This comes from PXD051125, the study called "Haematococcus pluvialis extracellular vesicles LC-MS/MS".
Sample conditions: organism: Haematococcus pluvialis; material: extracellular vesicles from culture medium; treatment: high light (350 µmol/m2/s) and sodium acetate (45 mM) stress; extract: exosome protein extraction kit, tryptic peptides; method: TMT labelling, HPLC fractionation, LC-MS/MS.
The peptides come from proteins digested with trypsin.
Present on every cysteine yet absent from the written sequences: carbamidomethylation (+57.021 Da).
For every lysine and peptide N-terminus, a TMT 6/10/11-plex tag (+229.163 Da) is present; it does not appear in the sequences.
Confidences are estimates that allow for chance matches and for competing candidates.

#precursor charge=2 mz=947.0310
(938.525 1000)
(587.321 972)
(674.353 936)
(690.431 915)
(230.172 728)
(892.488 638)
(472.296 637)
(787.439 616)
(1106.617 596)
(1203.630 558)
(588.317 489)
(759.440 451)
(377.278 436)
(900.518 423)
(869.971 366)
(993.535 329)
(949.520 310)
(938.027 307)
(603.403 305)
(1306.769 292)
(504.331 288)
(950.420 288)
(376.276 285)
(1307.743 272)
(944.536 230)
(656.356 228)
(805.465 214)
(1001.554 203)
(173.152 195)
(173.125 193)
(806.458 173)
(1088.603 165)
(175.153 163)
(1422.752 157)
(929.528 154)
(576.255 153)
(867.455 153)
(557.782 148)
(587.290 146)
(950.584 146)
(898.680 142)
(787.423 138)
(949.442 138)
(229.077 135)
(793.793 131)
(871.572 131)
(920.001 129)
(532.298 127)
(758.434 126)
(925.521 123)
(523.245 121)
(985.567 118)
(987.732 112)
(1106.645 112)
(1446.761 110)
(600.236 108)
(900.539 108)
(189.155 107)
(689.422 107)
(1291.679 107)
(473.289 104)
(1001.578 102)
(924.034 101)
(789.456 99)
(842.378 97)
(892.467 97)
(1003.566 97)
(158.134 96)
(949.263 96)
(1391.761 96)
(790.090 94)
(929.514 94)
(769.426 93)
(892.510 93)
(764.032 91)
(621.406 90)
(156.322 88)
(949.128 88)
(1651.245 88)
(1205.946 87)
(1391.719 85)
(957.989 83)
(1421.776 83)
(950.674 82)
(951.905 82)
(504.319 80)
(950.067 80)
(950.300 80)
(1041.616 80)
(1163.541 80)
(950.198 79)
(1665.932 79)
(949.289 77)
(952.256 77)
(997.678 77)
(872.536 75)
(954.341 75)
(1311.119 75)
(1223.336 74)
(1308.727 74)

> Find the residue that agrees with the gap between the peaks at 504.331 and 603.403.
Observed 99.072, residue mass 99.068, matched to valine (V).

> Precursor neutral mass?
The calculation (m/z − 1.00728) × 2 returns 1892.047 Da.

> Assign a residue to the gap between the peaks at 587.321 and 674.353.
The step is 87.032; serine (S) has residue mass 87.032 and matches it.

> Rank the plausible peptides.
ELDSIITSDSVGAK
Confidence: 99%

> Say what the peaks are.
230.172 (intact tag) | 376.276 (y1) | 472.296 (b2) | 504.331 (y3) | 587.321 (b3) | 603.403 (y4) | 656.356 (b4-H2O) | 674.353 (b4) | 690.431 (y5) | 759.440 (a5) | 769.426 (b5-H2O) | 787.439 (b5) | 805.465 (y6) | 892.488 (y7) | 900.518 (b6) | 938.027 (precursor-H2O++) | 938.525 (precursor-NH3++) | 993.535 (y8) | 1001.578 (b7) | 1088.603 (b8) | 1106.617 (y9) | 1203.630 (b9) | 1421.776 (y12) | 1446.761 (b12)

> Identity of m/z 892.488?
m/z 892.488 = y7; the last 7 residues (SDSVGAK), charge 1+.